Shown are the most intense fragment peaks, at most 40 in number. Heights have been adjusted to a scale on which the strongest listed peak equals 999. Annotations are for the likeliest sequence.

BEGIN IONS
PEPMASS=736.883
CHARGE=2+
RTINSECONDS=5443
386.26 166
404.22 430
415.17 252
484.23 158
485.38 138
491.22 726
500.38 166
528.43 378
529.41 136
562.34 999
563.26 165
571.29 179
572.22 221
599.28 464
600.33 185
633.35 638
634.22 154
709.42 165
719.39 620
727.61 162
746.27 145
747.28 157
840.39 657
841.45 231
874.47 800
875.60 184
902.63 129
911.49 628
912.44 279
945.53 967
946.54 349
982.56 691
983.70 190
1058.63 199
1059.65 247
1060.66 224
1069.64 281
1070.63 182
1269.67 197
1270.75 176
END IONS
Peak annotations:
- y4, 404.22
- y5, 491.22
- y6, 562.34
- y7, 633.35
- y9, 874.47
- y10, 945.53
- y11, 1058.63
- b4, 415.17
- b5, 528.43
- b6, 599.28
- b8, 840.39
- b9, 911.49
- b10, 982.56
- b11, 1069.64
- b13, 1269.67
- y4-H2O, 386.26
- b7-H2O, 709.42
- a5, 500.38
- a6, 571.29
- b5 iso1, 529.41
- y6 iso1, 563.26
- b6 iso1, 600.33
- y7 iso1, 634.22
- b8 iso1, 841.45
- y9 iso1, 875.60
- b9 iso1, 912.44
- y10 iso1, 946.54
- b10 iso1, 983.70
- b11 iso1, 1070.63
- b13 iso1, 1270.75
Best hit: DLDALAQLAASEAGK 99%
Theoretical neutral mass: 1471.7518 Da
Intensity explained: 84%
Protein: Methylmalonate-semialdehyde dehydrogenase (mmsA, Q1DG19)
Location: 88-102
Precursor neutral mass: 1471.751 Da
Order not shown by the fragments: D1-A4, Q7-L8, E12-A13, G14-K15

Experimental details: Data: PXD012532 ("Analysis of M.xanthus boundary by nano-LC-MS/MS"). Organism(s): Myxococcus xanthus DK 1622. Conditions of this sample: strain: DK1622; material: colony cells from interaction zone; medium: CTT agar (1.5%); pairing: wild type with wild type (non-boundary); genotype: wild type. Protease used: trypsin. Measured on LTQ Orbitrap Velos (CID). Fragment tolerance: 0.5 m/z.